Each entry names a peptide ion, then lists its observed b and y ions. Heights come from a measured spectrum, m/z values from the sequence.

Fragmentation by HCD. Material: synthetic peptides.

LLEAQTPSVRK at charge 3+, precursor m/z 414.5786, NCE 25
147.113|13 [y1]
227.175|211 [b2]
245.161|1 [y4(2+)]
293.687|112 [y5(2+)]
303.214|20 [y2]
344.211|40 [y6(2+)]
356.218|28 [b3]
402.282|13 [y3]
408.240|66 [y7(2+)]
427.255|24 [b4]
443.759|234 [y8(2+)]
489.314|58 [y4]
508.280|999 [y9(2+)]
548.311|1 [b10(2+)]
555.314|26 [b5]
564.822|530 [y10(2+)]
586.367|693 [y5]
656.361|4 [b6]
687.415|214 [y6]
815.473|55 [y7]
886.510|46 [y8]
1015.553|6 [y9]

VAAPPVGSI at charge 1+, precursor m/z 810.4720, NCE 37
132.102|18 [y1]
171.113|88 [b2]
219.134|27 [y2]
242.150|47 [b3]
276.155|34 [y3]
339.203|26 [b4]
375.224|25 [y4]
436.255|26 [b5]
472.277|344 [y5]
535.324|10 [b6]
569.329|999 [y6]
592.345|9 [b7]
640.366|10 [y7]
679.377|3 [b8]

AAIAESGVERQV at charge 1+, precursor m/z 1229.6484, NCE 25
402.246|650 [y3]
687.378|81 [y6]
699.367|166 [b8]
774.410|999 [y7]
984.511|419 [b10]
1112.569|221 [b11]

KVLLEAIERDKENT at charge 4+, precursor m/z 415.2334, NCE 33
120.066|273 [y1]
228.171|103 [b2]
234.108|140 [y2]
341.255|999 [b3]
359.184|17 [y9(3+)]
363.151|19 [y3]
381.691|45 [y6(2+)]
446.212|281 [y7(2+)]
454.339|573 [b4]
491.246|18 [y4]
502.754|405 [y8(2+)]
538.273|659 [y9(2+)]
583.381|138 [b5]
602.794|197 [y10(2+)]
654.419|33 [b6]
659.336|21 [y11(2+)]
762.374|48 [y6]
891.417|117 [y7]
1004.501|33 [y8]

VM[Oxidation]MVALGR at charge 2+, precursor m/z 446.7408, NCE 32
175.119|120 [y1]
232.140|53 [y2]
247.111|252 [b2]
345.224|73 [y3]
378.152|117 [b3]
397.207|32 [y7(2+)]
416.262|373 [y4]
477.220|5 [b4]
515.330|382 [y5]
646.370|999 [y6]
793.406|81 [y7]

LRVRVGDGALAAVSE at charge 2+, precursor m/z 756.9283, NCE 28
148.060|193 [y1]
235.092|117 [y2]
398.743|911 [b7(2+)]
405.198|58 [y4]
476.235|56 [y5]
519.314|65 [b10(2+)]
554.833|166 [b11(2+)]
590.352|350 [b12(2+)]
639.886|468 [b13(2+)]
683.402|245 [b14(2+)]
717.378|317 [y8]
796.479|999 [b7]
988.495|30 [y11]
1243.664|55 [y13]

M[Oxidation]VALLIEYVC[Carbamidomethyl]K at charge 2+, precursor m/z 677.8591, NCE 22
147.113|88 [y1]
247.111|846 [b2]
307.143|244 [y2]
318.148|999 [b3]
406.205|124 [y6(2+)]
406.212|124 [y3]
431.232|589 [b4]
462.747|5 [y7(2+)]
519.289|10 [y8(2+)]
544.316|475 [b5]
554.807|12 [y9(2+)]
569.275|255 [y4]
657.400|207 [b6]
698.318|483 [y5]
786.443|105 [b7]
811.402|770 [y6]
924.486|717 [y7]
949.506|45 [b8]
1037.570|566 [y8]
1048.575|54 [b9]
1108.607|806 [y9]
1207.676|36 [y10]
1208.605|40 [b10]

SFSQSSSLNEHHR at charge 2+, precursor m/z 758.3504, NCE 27
175.119|162 [y1]
235.108|227 [b2]
312.178|316 [y2]
449.237|166 [y3]
537.230|126 [b5]
578.279|151 [y4]
641.300|999 [y11(2+)]
692.322|131 [y5]
805.406|158 [y6]
892.438|293 [y7]
979.470|268 [y8]
1066.502|600 [y9]
1194.561|146 [y10]
1204.523|162 [b11]
1341.582|187 [b12]

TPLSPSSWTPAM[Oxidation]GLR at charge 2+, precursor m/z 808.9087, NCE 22
175.119|57 [y1]
199.108|77 [b2]
312.192|211 [b3]
345.224|29 [y3]
399.224|878 [b4]
583.309|68 [b6]
609.800|405 [y11(2+)]
653.316|262 [y12(2+)]
660.350|445 [y6]
670.341|71 [b7]
709.858|135 [y13(2+)]
758.385|250 [y14(2+)]
761.397|270 [y7]
856.420|105 [b8]
947.477|115 [y8]
957.468|196 [b9]
1034.509|121 [y9]
1121.541|34 [y10]
1218.594|999 [y11]
1305.626|182 [y12]
1418.710|31 [y13]
1442.698|22 [b14]

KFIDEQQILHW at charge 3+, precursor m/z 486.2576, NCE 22
205.097|112 [y1]
276.171|87 [b2]
284.666|112 [y4(2+)]
317.166|67 [b5(2+)]
342.156|414 [y2]
348.695|66 [y5(2+)]
381.195|295 [b6(2+)]
389.255|413 [b3]
412.724|70 [y6(2+)]
445.224|240 [b7(2+)]
455.240|963 [y3]
477.246|30 [y7(2+)]
501.766|39 [b8(2+)]
504.282|364 [b4]
534.759|40 [y8(2+)]
568.324|999 [y4]
591.301|21 [y9(2+)]
626.838|57 [b10(2+)]
633.324|496 [b5]
696.383|632 [y5]
761.383|380 [b6]
824.441|35 [y6]
889.441|355 [b7]
1002.525|27 [b8]

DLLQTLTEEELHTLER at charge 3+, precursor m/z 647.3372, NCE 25
175.119|22 [y1]
229.118|610 [b2]
304.162|12 [y2]
328.180|9 [y5(2+)]
342.202|223 [b3]
384.722|12 [y6(2+)]
417.246|18 [y3]
449.243|11 [y7(2+)]
470.261|53 [b4]
513.764|33 [y8(2+)]
518.293|50 [y4]
571.309|223 [b5]
578.286|75 [y9(2+)]
628.810|361 [y10(2+)]
655.352|58 [y5]
684.393|14 [b6]
685.352|308 [y11(2+)]
735.875|999 [y12(2+)]
762.383|2 [b13(2+)]
768.436|27 [y6]
785.440|5 [b7]
799.905|756 [y13(2+)]
856.447|483 [y14(2+)]
897.479|25 [y7]
1026.521|26 [y8]
1155.564|21 [y9]
1256.612|29 [y10]
1369.696|9 [y11]
1470.743|3 [y12]

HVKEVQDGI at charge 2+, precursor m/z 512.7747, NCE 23
132.102|65 [y1]
189.123|82 [y2]
237.135|358 [b2]
304.150|132 [y3]
361.203|222 [b6(2+)]
418.717|999 [b7(2+)]
432.209|79 [y4]
447.227|494 [b8(2+)]
593.341|104 [b5]
721.399|305 [b6]
788.415|501 [y7]
836.426|89 [b7]
887.483|194 [y8]
893.448|77 [b8]

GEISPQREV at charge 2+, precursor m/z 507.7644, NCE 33
118.086|11 [y1]
187.071|279 [b2]
247.129|3 [y2]
266.148|3 [y4(2+)]
300.155|93 [b3]
314.674|325 [y5(2+)]
358.190|59 [y6(2+)]
387.187|70 [b4]
403.230|55 [y3]
414.732|3 [y7(2+)]
449.225|3 [b8(2+)]
531.289|74 [y4]
628.341|999 [y5]
715.373|886 [y6]
768.400|12 [b7]
828.457|243 [y7]
897.442|9 [b8]

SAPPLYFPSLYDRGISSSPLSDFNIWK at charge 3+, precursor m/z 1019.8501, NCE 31
147.113|201 [y1]
159.076|95 [b2]
256.129|111 [b3]
333.192|999 [y2]
353.182|74 [b4]
446.276|135 [y3]
466.266|50 [b5]
560.319|102 [y4]
603.811|7 [y10(2+)]
629.329|91 [b6]
707.388|205 [y5]
776.398|54 [b7]
822.414|33 [y6]
839.435|10 [b15(2+)]
853.947|44 [y15(2+)]
873.451|11 [b8]
882.951|18 [b16(2+)]
909.446|49 [y7]
911.460|17 [y16(2+)]
992.992|38 [y17(2+)]
1022.531|11 [y8]
1049.534|63 [y18(2+)]
1093.050|16 [y19(2+)]
1119.583|84 [y9]
1141.576|270 [y20(2+)]
1206.615|56 [y10]
1215.110|126 [y21(2+)]
1236.630|15 [b11]
1293.647|17 [y11]
1296.642|84 [y22(2+)]
1353.184|21 [y23(2+)]
1380.679|32 [y12]
1401.710|76 [y24(2+)]
1550.785|10 [y14]